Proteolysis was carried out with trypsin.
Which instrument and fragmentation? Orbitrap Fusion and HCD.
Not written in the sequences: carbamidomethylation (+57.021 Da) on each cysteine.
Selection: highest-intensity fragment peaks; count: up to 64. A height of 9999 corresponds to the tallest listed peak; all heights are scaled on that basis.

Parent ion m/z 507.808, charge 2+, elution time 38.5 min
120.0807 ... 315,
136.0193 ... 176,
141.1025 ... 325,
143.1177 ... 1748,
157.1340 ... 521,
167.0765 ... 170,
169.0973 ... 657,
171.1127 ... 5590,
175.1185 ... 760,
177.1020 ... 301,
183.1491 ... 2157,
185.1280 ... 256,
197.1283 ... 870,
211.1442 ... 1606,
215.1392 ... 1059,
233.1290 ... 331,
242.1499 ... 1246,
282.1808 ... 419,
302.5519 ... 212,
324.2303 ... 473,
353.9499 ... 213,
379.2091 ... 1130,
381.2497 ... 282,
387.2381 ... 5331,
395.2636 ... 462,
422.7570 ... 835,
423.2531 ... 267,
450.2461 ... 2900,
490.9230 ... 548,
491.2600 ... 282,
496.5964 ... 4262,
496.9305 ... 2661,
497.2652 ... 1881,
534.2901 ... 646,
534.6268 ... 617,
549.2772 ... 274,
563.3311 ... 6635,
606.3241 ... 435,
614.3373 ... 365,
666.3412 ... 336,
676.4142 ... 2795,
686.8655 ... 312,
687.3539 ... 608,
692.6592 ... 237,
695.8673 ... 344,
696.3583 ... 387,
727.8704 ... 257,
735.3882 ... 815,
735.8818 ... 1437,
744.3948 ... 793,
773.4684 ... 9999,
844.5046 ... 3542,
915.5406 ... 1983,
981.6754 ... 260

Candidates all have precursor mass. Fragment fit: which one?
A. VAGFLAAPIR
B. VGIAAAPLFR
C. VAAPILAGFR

VAAPILAGFR, choice C. Matched fragment ions of the b and y series: 5 for A, 2 for B and 12 for C.

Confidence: confident, 99%
What each peak is:
* 120.0807 = imm. F
* 141.1025 = int(AP-CO)
* 143.1177 = a2
* 157.1340 = int(LA-CO)
* 169.0973 = int(AP)
* 171.1127 = b2
* 175.1185 = y1
* 183.1491 = int(PI-CO)
* 185.1280 = int(LA)
* 211.1442 = int(PI)
* 242.1499 = b3
* 282.1808 = int(API)
* 324.2303 = int(PIL)
* 379.2091 = y3
* 387.2381 = y7^2+
* 395.2636 = int(APIL)
* 422.7570 = y8^2+
* 450.2461 = y4
* 563.3311 = y5
* 676.4142 = y6
* 773.4684 = y7
* 844.5046 = y8
* 915.5406 = y9